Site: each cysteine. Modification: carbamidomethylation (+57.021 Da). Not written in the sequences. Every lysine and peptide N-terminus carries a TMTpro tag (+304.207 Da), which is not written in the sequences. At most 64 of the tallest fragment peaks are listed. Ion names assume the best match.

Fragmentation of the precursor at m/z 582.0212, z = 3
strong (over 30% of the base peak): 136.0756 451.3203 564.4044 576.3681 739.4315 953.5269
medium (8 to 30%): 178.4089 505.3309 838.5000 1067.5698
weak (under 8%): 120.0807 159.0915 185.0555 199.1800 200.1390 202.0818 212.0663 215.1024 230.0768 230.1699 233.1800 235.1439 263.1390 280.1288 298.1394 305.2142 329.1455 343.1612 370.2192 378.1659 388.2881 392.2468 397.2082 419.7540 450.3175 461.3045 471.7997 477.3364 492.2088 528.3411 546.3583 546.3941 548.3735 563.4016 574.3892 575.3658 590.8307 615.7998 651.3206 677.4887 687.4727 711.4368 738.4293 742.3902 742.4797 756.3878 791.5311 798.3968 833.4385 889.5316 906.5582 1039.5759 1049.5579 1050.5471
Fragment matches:
y1: 451.3203
y2: 564.4044
y3: 677.4887
y4: 791.5311
y5: 906.5582
b1: 392.2468
b2: 505.3309
b3: 576.3681
b4: 739.4315
b5: 838.5000
b6: 953.5269
b7: 1067.5698
y2-H2O: 546.3941
y5-NH3: 889.5316
b7-H2O: 1049.5579
b7-NH3: 1050.5471
a2: 477.3364
a3: 548.3735
a4: 711.4368
a7: 1039.5759
int. DN-CO: 202.0818
int. VD: 215.1024
int. DN: 230.0768
int. YV-CO: 235.1439
int. YV: 263.1390
int. VDN: 329.1455
int. DNI: 343.1612
int. YVD: 378.1659
int. YVDN: 492.2088
immonium Y: 136.0756
tag ion: 305.2142
Best candidate: SLAYVDNILK
Confidence in the match: 99%
Modified residues: only the fixed ones | Molecular formula: C68[13C]14H136N14[15N]4O22 | Precursor error: -0.6 ppm | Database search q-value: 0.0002 | Taxon: Homo sapiens

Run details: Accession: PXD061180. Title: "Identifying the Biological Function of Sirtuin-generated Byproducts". The sample material stems from Homo sapiens. Conditions of this sample: strain: HCT116; material: cell lysate; extract: soluble fraction after 48-58 °C heat gradient; multiplexed treatments: water control, O-acetyl-ADP-ribose, ADP-ribose, nicotinamide, NAD, AMP (1 mM each). Peptides were produced with trypsin as the protease. Mass spectrometer: Orbitrap Fusion Lumos. Fragmentation method: HCD.